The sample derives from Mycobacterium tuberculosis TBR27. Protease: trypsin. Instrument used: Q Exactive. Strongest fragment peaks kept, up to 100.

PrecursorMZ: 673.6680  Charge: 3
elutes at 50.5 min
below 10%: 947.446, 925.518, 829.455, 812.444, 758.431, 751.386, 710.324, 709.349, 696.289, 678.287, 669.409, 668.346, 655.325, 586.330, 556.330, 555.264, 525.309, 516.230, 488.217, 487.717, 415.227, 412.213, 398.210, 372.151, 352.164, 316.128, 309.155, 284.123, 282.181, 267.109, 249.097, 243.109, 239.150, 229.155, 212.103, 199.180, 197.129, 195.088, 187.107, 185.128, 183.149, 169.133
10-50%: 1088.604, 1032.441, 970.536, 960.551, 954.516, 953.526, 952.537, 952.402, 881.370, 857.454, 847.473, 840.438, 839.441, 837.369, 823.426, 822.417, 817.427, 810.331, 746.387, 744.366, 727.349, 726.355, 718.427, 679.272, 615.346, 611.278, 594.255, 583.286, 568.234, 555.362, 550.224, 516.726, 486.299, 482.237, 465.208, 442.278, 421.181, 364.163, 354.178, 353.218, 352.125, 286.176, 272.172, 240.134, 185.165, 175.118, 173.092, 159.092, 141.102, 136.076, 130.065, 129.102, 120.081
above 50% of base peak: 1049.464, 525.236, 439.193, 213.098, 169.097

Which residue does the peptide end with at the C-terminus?
Glycine, G.

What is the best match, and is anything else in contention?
{"QKWETALLPAANQEPEHG": "firm, 99%"}

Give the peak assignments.
120.081 -> b(2)-18^2 | 141.102 -> int. PA-28 | 159.092 -> immonium W | 169.097 -> int. PA | 173.092 -> int. TA | 185.128 -> int. AL | 195.088 -> y(2)-18 | 213.098 -> y(2) | 239.150 -> b(2)-18 | 240.134 -> b(2)-17 | 243.109 -> int. NQ | 249.097 -> int. EH-18 | 267.109 -> int. EH | 282.181 -> int. LPA | 286.176 -> int. TAL | 316.128 -> int. WE | 353.218 -> int. LPAA | 354.178 -> int. PAAN | 364.163 -> int. PEH | 372.151 -> int. NQE | 421.181 -> y(4)-18 | 439.193 -> y(4) | 482.237 -> int. PAANQ | 488.217 -> int. WETA | 516.230 -> y(10)-18^2 | 516.726 -> y(10)-17^2 | 525.236 -> y(10)^2 | 550.224 -> y(5)-18 | 555.264 -> b(4)-17 | 568.234 -> y(5) | 611.278 -> int. PAANQE | 655.325 -> b(5)-18 | 678.287 -> y(6)-18 | 679.272 -> y(6)-17 | 696.289 -> y(6) | 726.355 -> b(6)-18 | 727.349 -> b(6)-17 | 744.366 -> b(6) | 810.331 -> y(7) | 829.455 -> a(7) | 839.441 -> b(15)^2 | 840.438 -> b(7)-17 | 857.454 -> b(7) | 881.370 -> y(8) | 952.402 -> y(9) | 952.537 -> b(8)-18 | 970.536 -> b(8) | 1032.441 -> y(10)-17 | 1049.464 -> y(10)

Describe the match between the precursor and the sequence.
By calculation the m/z is 673.6692, which means an error of -1.8 ppm.